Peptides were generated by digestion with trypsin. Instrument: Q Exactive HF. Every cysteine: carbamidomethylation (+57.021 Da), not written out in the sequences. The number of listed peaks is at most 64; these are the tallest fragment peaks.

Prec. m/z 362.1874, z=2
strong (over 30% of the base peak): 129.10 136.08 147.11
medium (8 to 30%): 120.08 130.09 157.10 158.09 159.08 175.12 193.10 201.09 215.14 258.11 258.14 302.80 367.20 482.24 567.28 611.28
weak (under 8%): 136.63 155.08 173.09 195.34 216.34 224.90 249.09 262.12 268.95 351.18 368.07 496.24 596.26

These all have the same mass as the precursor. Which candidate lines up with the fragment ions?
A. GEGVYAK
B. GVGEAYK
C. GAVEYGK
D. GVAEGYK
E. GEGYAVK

Answer: D

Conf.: 95%
Peak identities:
y1 147.11
y3 367.20
y4 496.24
y5 567.28
b2 157.10
y1-NH3 130.09
a2 129.10
int. AE-CO 173.09
int. AE 201.09
int. AEG 258.11
imm. Y 136.08